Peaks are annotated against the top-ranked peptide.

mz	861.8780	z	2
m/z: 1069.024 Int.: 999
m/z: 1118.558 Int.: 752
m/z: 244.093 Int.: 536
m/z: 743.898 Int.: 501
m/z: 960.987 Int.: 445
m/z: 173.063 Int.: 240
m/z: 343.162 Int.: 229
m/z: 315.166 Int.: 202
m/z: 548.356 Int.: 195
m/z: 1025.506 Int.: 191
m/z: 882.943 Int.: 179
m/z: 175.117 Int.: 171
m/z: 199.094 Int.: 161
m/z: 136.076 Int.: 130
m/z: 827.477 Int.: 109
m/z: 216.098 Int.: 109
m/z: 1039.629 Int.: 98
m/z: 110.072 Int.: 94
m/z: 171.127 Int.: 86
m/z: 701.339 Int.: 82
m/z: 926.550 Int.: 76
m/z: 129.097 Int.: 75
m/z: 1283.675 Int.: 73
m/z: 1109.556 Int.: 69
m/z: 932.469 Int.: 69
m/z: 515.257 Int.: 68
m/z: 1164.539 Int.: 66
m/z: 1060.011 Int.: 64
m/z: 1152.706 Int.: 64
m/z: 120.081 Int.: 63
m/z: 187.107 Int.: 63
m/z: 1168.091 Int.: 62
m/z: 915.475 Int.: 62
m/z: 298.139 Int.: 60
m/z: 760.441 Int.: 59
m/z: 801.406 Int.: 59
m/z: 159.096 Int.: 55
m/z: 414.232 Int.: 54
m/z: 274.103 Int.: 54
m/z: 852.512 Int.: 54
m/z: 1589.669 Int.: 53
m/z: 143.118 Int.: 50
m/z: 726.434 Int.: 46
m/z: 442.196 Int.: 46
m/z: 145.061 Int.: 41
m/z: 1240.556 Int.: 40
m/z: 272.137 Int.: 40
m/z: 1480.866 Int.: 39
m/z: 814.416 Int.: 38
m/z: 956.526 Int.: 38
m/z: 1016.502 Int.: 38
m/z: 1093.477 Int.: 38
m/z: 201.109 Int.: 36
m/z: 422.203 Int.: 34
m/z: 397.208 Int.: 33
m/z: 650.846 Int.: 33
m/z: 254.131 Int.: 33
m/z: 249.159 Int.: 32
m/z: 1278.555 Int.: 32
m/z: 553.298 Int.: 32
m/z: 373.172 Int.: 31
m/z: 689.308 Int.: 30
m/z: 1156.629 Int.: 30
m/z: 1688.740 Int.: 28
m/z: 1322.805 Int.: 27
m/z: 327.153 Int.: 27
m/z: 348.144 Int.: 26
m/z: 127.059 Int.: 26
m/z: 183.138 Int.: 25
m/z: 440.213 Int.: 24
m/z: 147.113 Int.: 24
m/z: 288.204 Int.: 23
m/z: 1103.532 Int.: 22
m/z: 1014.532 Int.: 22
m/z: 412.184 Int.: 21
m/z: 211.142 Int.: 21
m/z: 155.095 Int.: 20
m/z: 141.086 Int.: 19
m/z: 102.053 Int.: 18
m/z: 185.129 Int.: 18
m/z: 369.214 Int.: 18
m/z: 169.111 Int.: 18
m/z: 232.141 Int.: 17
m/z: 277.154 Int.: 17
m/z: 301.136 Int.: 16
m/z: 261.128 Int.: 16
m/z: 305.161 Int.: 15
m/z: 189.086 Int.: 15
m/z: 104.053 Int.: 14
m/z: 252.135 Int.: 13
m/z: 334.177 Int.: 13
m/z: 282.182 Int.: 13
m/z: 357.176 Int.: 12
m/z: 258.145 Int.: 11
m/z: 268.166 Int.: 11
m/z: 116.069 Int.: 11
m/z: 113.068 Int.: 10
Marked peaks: y1 175.117, y2 232.141, b3-18 298.139, y5 515.257, y6 701.339, y7 814.416, y8 915.475, y9 1014.532, y11 1278.555
Match: DSLEDC[Methylthio]VTIWGPEGR (confidence 90%)
PTMs: methylthio (MMTS) blocking on C6
Calculated monoisotopic mass: 1721.7389 Da
Bonds covered: 8 of 14
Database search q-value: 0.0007
Protein: C-type mannose receptor 2 (MRC2, A0A8V0ZTV9)
Residues: 699-713
Species: Gallus gallus
Neutral mass: 1721.741 Da
Order not shown by the fragments: D1-E4, D5-C6, G11-E13

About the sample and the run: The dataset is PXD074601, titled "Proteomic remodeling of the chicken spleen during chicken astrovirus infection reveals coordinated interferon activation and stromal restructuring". This one is from Gallus gallus. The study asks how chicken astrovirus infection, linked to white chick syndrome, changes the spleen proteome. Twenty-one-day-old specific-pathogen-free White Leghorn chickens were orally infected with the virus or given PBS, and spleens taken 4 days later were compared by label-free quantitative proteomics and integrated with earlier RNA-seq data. Recorded for this sample: strain: specific-pathogen-free White Leghorn; material: spleen; time: 4 days post-infection. The digestion used trypsin. Note that the instrument was Q Exactive.